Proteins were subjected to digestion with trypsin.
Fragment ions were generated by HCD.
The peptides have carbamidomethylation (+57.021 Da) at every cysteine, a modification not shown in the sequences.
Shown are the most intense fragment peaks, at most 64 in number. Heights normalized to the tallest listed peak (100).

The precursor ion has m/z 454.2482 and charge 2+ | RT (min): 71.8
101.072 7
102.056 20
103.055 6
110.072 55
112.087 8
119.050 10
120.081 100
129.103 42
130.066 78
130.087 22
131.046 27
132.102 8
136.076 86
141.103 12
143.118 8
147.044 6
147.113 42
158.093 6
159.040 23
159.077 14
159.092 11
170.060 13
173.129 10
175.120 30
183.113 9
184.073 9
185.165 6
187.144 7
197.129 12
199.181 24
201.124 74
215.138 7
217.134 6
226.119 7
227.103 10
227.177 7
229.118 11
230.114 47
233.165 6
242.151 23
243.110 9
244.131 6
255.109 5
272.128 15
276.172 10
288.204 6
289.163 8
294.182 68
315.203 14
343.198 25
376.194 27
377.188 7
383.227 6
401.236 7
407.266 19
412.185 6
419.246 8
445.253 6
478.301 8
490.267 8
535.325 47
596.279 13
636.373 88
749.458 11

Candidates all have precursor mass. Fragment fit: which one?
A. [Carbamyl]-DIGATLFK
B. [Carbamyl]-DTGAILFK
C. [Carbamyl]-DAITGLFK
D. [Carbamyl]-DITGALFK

D: [Carbamyl]-DITGALFK. b and y ion matches: 7 for A, 5 for B, 5 for C and 9 for D.

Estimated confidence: 99%
Peak labels:
m/z 120.081: imm(F)
m/z 129.103: y1-H2O
m/z 130.087: y1-NH3
m/z 131.046: a1
m/z 147.113: y1
m/z 159.040: b1
m/z 230.114: internal-TGA
m/z 242.151: internal-GAL
m/z 244.131: a2
m/z 272.128: b2
m/z 276.172: y2-H2O
m/z 294.182: y2
m/z 343.198: internal-ITGA
m/z 407.266: y3
m/z 412.185: b4-H2O
m/z 478.301: y4
m/z 535.325: y5
m/z 636.373: y6
m/z 749.458: y7